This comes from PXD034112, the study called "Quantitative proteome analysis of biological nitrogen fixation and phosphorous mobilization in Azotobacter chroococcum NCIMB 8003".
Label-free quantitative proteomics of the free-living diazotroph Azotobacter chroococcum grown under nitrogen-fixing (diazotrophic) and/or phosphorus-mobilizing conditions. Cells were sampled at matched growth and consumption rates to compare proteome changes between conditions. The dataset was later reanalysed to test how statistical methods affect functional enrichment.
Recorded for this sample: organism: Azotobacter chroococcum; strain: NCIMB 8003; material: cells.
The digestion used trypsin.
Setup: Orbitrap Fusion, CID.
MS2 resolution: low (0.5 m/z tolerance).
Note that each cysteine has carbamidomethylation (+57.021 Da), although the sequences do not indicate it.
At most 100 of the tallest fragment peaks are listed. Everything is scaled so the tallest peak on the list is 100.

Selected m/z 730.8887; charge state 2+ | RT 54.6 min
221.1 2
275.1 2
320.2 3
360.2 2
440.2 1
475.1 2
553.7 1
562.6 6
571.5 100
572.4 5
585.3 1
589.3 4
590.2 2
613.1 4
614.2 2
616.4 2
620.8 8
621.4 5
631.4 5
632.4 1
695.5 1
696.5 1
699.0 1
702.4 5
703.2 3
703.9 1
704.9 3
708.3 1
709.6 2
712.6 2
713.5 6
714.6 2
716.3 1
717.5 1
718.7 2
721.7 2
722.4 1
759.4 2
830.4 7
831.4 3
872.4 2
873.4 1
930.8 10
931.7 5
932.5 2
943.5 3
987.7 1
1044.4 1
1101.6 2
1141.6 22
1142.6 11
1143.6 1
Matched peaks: 360.2 = y3+ | 589.3 = y5+ | 830.4 = y7+ | 943.5 = y8+ | 1141.6 = y10+ | 571.5 = y10++ | 620.8 = y11++ | 221.1 = b2+ | 320.2 = b3+ | 631.4 = b6+ | 759.4 = b7+ | 872.4 = b8+ | 1101.6 = b10+ | 590.2 = y5+ isotope | 632.4 = b6+ isotope | 831.4 = y7+ isotope | 873.4 = b8+ isotope | 1142.6 = y10+ isotope
Likeliest peptide: GYVPTLQLNDGQR
Probability: 0.99
PTMs: none | Molecular formula: C63H101N19O21 | Calculated monoisotopic mass: 1459.7419 Da | Backbone bonds with an ion: 7 of 12 | Measured neutral mass: 1459.763 Da | Order not shown by the fragments: G1-Y2, P4-T5, N9-D10, G11-R13